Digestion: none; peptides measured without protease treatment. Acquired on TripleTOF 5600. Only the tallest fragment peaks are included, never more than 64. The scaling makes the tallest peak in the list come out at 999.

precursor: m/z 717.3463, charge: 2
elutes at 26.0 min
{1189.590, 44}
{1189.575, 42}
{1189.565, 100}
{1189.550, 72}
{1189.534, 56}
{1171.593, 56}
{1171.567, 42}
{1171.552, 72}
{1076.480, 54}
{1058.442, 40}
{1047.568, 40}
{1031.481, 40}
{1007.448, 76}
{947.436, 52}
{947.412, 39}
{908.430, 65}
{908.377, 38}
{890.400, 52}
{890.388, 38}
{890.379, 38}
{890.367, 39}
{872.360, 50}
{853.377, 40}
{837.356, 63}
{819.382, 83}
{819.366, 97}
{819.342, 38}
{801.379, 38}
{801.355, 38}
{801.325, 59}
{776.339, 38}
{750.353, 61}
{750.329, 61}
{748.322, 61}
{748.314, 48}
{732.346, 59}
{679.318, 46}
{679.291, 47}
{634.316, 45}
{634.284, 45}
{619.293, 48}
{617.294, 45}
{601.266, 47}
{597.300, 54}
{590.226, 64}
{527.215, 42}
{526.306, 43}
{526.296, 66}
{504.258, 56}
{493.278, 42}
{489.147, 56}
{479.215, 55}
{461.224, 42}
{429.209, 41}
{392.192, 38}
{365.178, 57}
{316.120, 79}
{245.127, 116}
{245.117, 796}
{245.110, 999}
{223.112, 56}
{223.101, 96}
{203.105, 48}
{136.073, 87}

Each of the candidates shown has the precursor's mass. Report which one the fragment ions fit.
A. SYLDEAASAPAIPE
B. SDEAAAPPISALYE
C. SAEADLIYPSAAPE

Option A. Per candidate, the matched b and y ions number 9 for A, 0 for B and 2 for C.

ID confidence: secure, 99%
Peak labels: 136.07 [immonium Y], 223.11 [a2], 245.11 [y2], 479.22 [b4], 526.30 [y5], 590.23 [b5-H2O], 679.29 [b6], 750.33 [b7], 819.34 [b8-H2O], 837.36 [b8], 890.39 [b9-H2O], 908.38 [b9], 1058.44 [b11-H2O], 1076.48 [b11], 1171.57 [b12-H2O], 1189.58 [b12]